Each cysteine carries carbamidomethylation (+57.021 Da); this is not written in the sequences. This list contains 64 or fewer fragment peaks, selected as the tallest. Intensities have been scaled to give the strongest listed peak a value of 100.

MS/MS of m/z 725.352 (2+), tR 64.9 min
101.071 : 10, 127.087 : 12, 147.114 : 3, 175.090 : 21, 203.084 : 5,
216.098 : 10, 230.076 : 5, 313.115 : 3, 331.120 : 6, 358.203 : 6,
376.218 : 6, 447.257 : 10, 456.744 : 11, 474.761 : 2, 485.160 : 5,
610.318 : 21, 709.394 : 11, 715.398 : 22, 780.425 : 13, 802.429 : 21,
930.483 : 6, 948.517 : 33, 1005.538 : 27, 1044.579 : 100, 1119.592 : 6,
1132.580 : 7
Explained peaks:
147.114 y1 +K
376.218 y3 +TQ
447.257 y4 +A
610.318 y5 +Y
709.394 y6 +V
780.425 y7 +A
948.517 y9 +PA
474.761 y9^2
1005.538 y10 +G
1119.592 y11 +N
230.076 b3 +GGD
331.120 b4 +T
358.203 y3-H2O
313.115 b4-H2O
485.160 b6-NH3
216.098 internal-TN
101.071 imm Q
Potential peptides:
#1 GGDTNGPAAVYATQK	0.99
Elemental formula: C61H96N18O23 | Theoretical neutral mass: 1448.6896 Da | Source protein: Sugar ABC transporter, periplasmic sugar-binding protein (PP_2264, Q88KM6) | Neutral mass: 1448.689 Da | Residues whose order the peaks leave open: G1-D3, P7-A8, T13-Q14

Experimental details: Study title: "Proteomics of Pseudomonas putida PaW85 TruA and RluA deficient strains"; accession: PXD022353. In terms of species, the sample is from Pseudomonas putida KT2440. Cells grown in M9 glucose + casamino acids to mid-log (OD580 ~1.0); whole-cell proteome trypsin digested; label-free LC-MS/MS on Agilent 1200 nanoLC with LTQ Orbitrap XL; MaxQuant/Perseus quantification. Recorded for this sample: strain: PaW85 (KT2440 isogenic); material: whole cells; genotype: wild type; medium: M9 glucose + casamino acids; time: mid-log phase. The enzyme used for digestion was trypsin. Recorded on LTQ Orbitrap XL.